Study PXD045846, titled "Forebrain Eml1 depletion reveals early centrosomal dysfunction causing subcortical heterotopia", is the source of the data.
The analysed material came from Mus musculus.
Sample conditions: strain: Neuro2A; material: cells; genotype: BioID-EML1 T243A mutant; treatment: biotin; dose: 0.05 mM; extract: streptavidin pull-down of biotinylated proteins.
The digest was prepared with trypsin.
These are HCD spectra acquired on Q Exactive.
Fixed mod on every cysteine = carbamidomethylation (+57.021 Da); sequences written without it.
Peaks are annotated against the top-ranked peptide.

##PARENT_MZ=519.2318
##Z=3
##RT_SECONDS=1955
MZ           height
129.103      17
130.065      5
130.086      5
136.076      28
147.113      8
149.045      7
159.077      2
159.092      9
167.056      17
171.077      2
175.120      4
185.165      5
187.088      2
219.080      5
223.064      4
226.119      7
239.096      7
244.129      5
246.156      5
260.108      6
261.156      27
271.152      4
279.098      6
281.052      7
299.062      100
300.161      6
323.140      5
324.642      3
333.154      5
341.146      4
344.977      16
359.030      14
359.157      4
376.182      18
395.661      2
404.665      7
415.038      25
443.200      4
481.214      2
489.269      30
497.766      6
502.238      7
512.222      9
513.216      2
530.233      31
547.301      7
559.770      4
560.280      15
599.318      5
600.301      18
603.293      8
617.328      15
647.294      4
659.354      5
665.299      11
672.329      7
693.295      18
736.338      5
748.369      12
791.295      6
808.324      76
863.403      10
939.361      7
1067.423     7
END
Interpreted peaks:
y1-H2O 129.103
y1-NH3 130.086
imm Y 136.076
y1 147.113
y2-NH3 244.129
MQ internal 260.108
y2 261.156
b2 271.152
YD internal 279.098
y5-H2O++ 300.161
y3-NH3 359.157
y3 376.182
b7-H2O++ 395.661
b7++ 404.665
b4 443.200
y4 489.269
a5 502.238
b5-H2O 512.222
b5 530.233
y5-H2O 599.318
y5-NH3 600.301
y5 617.328
a6 665.299
b6 693.295
y6 748.369
b7-NH3 791.295
b7 808.324
y7 863.403
b8 939.361
b9 1067.423
First choice: NRDGSYDMQIDNK 99%
Elemental formula: C62H98N20O25S; Calculated monoisotopic mass: 1554.6733 Da; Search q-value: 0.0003; Organism: Mus musculus; Specificity: one end was not made by the enzyme; Stretches of unproven order: N1-R2, D3-G4